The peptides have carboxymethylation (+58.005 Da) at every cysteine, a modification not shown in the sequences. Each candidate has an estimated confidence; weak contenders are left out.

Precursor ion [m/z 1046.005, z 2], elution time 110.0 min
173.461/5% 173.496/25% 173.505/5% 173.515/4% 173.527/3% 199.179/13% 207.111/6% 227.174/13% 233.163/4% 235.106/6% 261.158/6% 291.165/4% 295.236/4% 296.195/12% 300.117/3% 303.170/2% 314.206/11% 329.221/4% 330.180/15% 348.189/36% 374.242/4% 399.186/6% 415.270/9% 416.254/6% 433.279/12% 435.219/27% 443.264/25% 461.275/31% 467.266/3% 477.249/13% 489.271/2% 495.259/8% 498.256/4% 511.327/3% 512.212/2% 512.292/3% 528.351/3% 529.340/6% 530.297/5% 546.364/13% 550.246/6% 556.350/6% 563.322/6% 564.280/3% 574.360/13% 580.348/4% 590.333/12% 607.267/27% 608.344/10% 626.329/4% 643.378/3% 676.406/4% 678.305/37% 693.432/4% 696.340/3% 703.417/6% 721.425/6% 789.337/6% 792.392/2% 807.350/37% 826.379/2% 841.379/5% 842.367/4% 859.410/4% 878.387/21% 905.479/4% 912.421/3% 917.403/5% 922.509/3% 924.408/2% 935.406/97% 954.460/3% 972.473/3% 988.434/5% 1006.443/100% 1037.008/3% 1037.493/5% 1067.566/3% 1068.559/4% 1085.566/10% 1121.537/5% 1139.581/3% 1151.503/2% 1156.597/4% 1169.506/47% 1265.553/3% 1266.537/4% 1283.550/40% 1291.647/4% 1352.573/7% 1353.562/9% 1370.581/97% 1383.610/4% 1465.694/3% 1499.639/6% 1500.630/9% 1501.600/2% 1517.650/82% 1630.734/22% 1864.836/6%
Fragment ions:
199.18 → a2
207.11 → SF-CO internal
227.17 → b2
233.16 → FL-CO internal
235.11 → SF internal
261.16 → FL internal
291.17 → y3
296.20 → b3-H2O
314.21 → b3
330.18 → y4-H2O
348.19 → y4
433.28 → a4
435.22 → y5
443.26 → b4-H2O
461.28 → b4
495.26 → SFLF internal
512.21 → FSNY internal
546.36 → a5
550.25 → y6
556.35 → b5-H2O
574.36 → b5
607.27 → y7
678.31 → y8
693.43 → a6
703.42 → b6-H2O
721.43 → b6
789.34 → y9-H2O
807.35 → y9
878.39 → y10
905.48 → b8-NH3
917.40 → y11-H2O
922.51 → b8
924.41 → y19-NH3^2+
935.41 → y11
988.43 → y12-H2O
1006.44 → y12
1037.01 → precursor-H2O^2+
1037.49 → precursor-NH3^2+
1085.57 → b9
1139.58 → b10-NH3
1151.50 → y13-H2O
1156.60 → b10
1169.51 → y13
1283.55 → y14
1352.57 → y15-H2O
1353.56 → y15-NH3
1370.58 → y15
1499.64 → y16-H2O
1500.63 → y16-NH3
1517.65 → y16
1630.73 → y17
1864.84 → y19
Best match: LLSFLFSNYAGAEAGDSGGSK [99%]
Chemical formula: C93H139N23O32 | Theoretical neutral mass: 2089.9956 Da | Backbone bonds with an ion: 17 of 20 | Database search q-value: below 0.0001

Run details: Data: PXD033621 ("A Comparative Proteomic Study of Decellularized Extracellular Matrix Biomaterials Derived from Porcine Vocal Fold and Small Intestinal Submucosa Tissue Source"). Species: Sus scrofa. Conditions of this sample: material: vocal fold; treatment: native (not decellularized). Protease used: trypsin. The data come from Orbitrap Fusion.